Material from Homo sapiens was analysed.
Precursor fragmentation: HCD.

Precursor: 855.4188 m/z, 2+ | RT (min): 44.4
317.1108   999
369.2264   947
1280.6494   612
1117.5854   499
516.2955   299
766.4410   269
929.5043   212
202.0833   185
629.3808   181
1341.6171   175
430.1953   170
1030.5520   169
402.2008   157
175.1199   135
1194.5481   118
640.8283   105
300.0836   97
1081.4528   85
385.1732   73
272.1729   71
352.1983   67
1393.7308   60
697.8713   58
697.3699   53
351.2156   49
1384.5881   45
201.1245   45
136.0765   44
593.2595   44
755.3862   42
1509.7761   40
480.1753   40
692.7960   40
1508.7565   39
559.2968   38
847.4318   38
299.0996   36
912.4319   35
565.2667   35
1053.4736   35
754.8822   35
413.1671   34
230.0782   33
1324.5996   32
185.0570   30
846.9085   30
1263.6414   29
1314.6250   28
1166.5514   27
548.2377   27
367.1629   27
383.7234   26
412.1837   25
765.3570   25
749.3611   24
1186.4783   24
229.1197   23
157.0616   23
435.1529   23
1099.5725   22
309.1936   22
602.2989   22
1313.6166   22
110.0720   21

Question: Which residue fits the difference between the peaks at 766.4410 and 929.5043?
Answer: A difference of 163.0633 is observed; it matches tyrosine (Y), residue mass 163.0633.

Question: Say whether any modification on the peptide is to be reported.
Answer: No, there is none to report.

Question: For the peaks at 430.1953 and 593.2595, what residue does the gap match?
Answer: That is a gap of 163.0642, so it matches tyrosine (Y) (residue mass 163.0633).

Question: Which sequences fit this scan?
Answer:
1. SNDIYSTYHLFPPR	secure

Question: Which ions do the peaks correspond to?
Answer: 110.07: Imm-H | 136.08: Imm-Y | 175.12: y1 | 185.06: b2-NH3 | 201.12: internal DI-CO | 202.08: b2 | 229.12: internal DI | 230.08: internal ND | 272.17: y2 | 299.10: b3-H2O | 300.08: b3-NH3 | 317.11: b3 | 351.22: y3-H2O | 352.20: y3-NH3 | 369.23: y3 | 402.20: a4 | 412.18: b4-H2O | 413.17: b4-NH3 | 430.20: b4 | 516.30: y4 | 559.30: y9^2+ | 565.27: a5 | 593.26: b5 | 629.38: y5 | 640.83: y10^2+ | 697.37: y11^2+ | 697.87: y11^2+ iso1 | 754.88: y12^2+ | 755.39: y12^2+ iso1 | 766.44: y6 | 846.91: parent-NH3^2+ | 929.50: y7 | 1030.55: y8 | 1099.57: y9-H2O | 1117.59: y9 | 1166.55: a10 | 1194.55: b10 | 1280.65: y10 | 1313.62: a11 | 1314.63: a11 iso1 | 1324.60: b11-NH3 | 1341.62: b11 | 1393.73: y11 | 1508.76: y12

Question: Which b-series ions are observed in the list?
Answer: b2, b3, b4, b5, b10 and b11.

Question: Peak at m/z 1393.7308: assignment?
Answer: The peak at m/z 1393.7308 is y11: the last 11 residues (IYSTYHLFPPR), charge 1+.

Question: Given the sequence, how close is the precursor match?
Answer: The expected m/z is 855.4177, making the error +1.2 ppm.

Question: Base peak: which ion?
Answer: Peak m/z 317.1108 -> b3: the first 3 residues (SND), charge 1+.